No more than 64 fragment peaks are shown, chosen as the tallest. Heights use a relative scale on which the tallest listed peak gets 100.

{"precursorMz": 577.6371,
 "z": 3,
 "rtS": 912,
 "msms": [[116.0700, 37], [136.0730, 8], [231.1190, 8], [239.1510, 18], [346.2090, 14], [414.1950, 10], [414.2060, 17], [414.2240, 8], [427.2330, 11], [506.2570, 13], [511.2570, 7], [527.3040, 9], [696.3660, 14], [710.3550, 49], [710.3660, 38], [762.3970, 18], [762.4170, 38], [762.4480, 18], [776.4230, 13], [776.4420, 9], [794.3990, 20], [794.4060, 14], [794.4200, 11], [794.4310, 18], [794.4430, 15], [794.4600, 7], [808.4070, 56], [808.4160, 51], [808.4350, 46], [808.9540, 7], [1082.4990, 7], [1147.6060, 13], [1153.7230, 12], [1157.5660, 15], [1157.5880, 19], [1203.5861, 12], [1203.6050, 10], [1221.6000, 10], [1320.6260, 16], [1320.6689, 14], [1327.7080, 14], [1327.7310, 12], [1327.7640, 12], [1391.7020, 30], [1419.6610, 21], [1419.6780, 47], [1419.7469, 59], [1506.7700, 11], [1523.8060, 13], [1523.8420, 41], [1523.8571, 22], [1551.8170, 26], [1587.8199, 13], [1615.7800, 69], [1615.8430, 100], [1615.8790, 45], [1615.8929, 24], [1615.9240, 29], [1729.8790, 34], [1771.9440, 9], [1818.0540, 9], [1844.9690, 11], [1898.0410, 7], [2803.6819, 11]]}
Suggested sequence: RPGSGFTNTM(+15.99)RVVPVP (65%) / RP(+15.99)GSGFTNTMRVVPVP (10%)
These differ only in where the modification sits.
Observed mass: 1729.889 Da
Ion assignments, taking the likeliest candidate: y1 = 116.0700 | b13(2+) = 710.3660 | b15(2+) = 808.4160 | b11-CH4SO = 1157.5880 | b11-H2O = 1203.5861 | b11 = 1221.6000 | b12 = 1320.6689 | b15 = 1615.8430

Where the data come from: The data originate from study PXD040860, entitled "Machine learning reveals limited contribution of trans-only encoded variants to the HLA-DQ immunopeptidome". Taxon: Homo sapiens. Conditions of this sample: run type: fraction series; strain: IHW09052; material: HLA-homozygous B lymphoblastoid cells; medium: RPMI with 15% fetal bovine serum and sodium pyruvate; extract: HLA-DQ-bound peptides (SPVL3 antibody affinity eluate); fraction: RP-HPLC fraction 22. Prep note: protease digestion skipped. Instrument used: TripleTOF 5600.